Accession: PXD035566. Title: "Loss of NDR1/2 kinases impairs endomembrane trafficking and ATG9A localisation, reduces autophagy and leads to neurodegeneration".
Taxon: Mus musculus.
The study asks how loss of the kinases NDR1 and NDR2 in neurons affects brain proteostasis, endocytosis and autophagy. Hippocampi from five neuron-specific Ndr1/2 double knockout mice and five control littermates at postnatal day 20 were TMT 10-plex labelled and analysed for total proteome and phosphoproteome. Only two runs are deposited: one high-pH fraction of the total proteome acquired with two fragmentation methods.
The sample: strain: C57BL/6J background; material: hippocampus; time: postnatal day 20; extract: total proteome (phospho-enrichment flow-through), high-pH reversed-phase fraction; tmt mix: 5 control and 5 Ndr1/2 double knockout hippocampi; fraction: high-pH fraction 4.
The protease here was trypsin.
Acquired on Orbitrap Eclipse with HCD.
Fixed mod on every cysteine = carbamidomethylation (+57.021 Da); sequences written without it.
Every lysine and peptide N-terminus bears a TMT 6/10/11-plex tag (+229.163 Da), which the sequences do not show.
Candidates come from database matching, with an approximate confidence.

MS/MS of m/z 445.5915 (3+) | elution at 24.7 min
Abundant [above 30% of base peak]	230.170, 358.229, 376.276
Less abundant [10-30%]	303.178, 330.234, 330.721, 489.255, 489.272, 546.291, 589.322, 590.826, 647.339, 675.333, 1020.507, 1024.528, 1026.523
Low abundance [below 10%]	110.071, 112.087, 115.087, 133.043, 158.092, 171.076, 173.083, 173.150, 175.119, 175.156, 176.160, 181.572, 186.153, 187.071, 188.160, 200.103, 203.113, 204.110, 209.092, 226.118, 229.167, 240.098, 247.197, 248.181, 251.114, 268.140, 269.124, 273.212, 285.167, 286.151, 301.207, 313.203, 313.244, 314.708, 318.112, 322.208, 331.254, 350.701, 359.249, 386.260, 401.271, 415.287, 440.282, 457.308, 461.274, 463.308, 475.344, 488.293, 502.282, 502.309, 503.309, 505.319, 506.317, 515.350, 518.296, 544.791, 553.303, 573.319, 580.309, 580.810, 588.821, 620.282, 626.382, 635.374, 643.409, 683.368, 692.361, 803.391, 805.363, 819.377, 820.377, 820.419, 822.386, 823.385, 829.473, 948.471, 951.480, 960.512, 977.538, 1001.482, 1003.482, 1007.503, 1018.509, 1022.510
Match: QMGEQRK (confident, 99%)
Elemental formula: C50[13C]8H101N15[15N]2O16S | Theoretical neutral mass: 1333.7542 Da | Precursor error: -1.1 ppm | Backbone bonds with an ion: 6 of 6
Assigned peaks:
- 376.28: y1 +K
- 330.72: y3 2+ +QR
- 977.54: y6 +MGE
- 358.23: b1 +Q
- 489.27: b2 +M
- 546.29: b3 +G
- 675.33: b4 +E
- 803.39: b5 +Q
- 359.25: y1-NH3
- 515.35: y2-NH3
- 643.41: y3-NH3
- 322.21: y3-NH3 2+
- 829.47: y5-NH3
- 960.51: y6-NH3
- 330.23: a1
- 461.27: a2
- 518.30: a3
- 647.34: a4
- 318.11: internal MGE
- 112.09: imm. R-NH3
- 230.17: whole tag